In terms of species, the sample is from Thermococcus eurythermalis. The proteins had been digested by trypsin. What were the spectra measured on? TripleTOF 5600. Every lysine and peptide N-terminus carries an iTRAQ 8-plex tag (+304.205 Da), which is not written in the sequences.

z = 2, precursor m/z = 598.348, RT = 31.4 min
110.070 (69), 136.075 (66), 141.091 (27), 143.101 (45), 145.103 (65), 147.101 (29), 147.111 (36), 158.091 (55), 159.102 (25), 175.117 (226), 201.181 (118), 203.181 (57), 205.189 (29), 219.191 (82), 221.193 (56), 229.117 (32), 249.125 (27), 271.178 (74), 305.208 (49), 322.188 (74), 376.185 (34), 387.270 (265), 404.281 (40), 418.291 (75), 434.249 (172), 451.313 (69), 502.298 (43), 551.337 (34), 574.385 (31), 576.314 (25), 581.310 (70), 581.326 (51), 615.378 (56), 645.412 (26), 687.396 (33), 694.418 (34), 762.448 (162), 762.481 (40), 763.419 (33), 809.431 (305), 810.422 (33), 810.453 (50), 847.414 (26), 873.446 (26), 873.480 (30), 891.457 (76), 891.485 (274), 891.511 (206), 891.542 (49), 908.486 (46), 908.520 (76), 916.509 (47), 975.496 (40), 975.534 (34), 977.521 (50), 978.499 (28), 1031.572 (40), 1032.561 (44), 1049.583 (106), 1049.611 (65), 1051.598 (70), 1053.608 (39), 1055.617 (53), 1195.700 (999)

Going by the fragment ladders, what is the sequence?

The precursor m/z of 598.348 at charge 2+ translates to a neutral mass of 1194.681 Da.

y ladder (C-terminus first), start = water + proton (19.018):
y1 175.117: +156.099 = R
y3 387.270: +212.153 = a gap, perhaps L/I + V
y4 502.298: +115.028 = D
y5 615.378: +113.080 = L/I
y6 762.448: +147.070 = F
Step from the final y ion to the whole peptide (MH+): 433.24 = E with the terminal +304.21

b ladder (N-terminus first), start = proton (1.007):
b1 434.249: +433.242 = E with the terminal +304.21
b2 581.326: +147.077 = F
b3 694.418: +113.092 = L/I
b4 809.431: +115.013 = D
Step from the final b ion to the whole peptide (MH+ - H2O): 368.25 = a stretch that the mass alone does not identify

That gives EFLD<212.153>R; these steps do not settle the rest. Read L as L or I.

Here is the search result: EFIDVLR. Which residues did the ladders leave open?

212.153 Da is VL, whose residues add up to 212.152.
Total: 1194.692 Da calculated, 1194.681 Da from the precursor.

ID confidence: secure
Peak assignments: 158.091 (y1-NH3), 175.117 (y1), 271.178 (y2-NH3), 376.185 (int FID), 387.270 (y3), 434.249 (b1), 502.298 (y4), 581.326 (b2), 615.378 (y5), 694.418 (b3), 762.448 (y6), 809.431 (b4), 908.520 (b5), 1195.700 (precursor)